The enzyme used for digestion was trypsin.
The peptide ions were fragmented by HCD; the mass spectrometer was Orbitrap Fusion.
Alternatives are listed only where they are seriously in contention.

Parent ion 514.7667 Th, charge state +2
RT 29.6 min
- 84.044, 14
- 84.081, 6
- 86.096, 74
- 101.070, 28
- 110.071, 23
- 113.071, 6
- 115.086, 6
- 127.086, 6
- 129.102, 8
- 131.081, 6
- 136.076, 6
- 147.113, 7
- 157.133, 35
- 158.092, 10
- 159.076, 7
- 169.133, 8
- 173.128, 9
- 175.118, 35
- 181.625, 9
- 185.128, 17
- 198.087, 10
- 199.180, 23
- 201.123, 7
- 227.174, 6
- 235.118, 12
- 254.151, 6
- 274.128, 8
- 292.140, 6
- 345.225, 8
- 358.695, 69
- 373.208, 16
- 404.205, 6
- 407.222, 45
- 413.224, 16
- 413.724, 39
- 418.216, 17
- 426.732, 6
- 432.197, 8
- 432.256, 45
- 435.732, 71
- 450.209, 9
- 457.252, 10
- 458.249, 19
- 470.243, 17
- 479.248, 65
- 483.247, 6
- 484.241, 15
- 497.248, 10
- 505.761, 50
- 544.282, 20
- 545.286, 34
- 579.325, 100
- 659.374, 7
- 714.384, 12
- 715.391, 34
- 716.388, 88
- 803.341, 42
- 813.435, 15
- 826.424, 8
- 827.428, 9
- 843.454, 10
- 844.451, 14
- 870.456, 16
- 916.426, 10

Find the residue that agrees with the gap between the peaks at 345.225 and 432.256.
The interval measures 87.031 and matches serine (S), residue mass 87.032.

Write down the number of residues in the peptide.
10 residues long.

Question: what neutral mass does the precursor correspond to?
That works out to 1027.519 Da: (m/z − 1.00728) × 2.

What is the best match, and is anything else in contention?
ASGPHFSGLR, 0.99

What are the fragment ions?
Imm-L/I = 86.10 | Imm-H = 110.07 | a2 = 131.08 | y1-NH3 = 158.09 | b2 = 159.08 | y1 = 175.12 | b3-H2O = 198.09 | int. PH = 235.12 | int. GPH = 292.14 | y3 = 345.23 | y6(2+) = 358.70 | y7(2+) = 407.22 | y8-H2O(2+) = 426.73 | b5-H2O = 432.20 | y4 = 432.26 | y8(2+) = 435.73 | b5 = 450.21 | y9-H2O(2+) = 470.24 | y9(2+) = 479.25 | precursor-H2O(2+) = 505.76 | y5 = 579.33 | y6 = 716.39 | y7 = 813.44 | y8 = 870.46

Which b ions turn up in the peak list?
b2 and b5.

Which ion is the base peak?
m/z 579.325 is labelled y5, which refers to the last 5 residues (FSGLR), charge 1+.